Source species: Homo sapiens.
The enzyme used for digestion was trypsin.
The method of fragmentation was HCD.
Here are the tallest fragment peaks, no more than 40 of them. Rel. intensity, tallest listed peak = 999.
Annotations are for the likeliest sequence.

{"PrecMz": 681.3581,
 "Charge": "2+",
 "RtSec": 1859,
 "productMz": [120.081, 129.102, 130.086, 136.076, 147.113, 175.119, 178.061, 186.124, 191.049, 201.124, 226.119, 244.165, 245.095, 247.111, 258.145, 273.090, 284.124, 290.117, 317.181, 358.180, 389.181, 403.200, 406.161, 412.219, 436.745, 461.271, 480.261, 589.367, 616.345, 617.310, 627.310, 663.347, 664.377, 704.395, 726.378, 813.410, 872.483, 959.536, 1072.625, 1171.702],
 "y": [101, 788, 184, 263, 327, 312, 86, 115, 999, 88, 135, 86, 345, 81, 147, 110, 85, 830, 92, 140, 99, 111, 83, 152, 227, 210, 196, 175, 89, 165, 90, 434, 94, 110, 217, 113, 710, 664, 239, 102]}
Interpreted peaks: 129.10 [y_1-H2O]; 130.09 [y_1-NH3]; 147.11 [y_1]; 191.05 [b_1]; 201.12 [internal LS]; 226.12 [b_2-CH4SO]; 284.12 [internal PAD]; 290.12 [b_2]; 403.20 [b_3]; 412.22 [internal PADK]; 436.75 [y_8++]; 461.27 [y_4]; 480.26 [y_9++]; 589.37 [y_5]; 627.31 [internal PADKTN]; 704.40 [y_6]; 872.48 [y_8]
Proposed peptide: [Carbamyl]-M[Oxidation]VLSPADKTNVK
Reliability: 99%
Precursor mass error: -0.3 ppm | Explained intensity: 56% | Taxon: Homo sapiens | Residues whose order the peaks leave open: P5-A6, T9-V11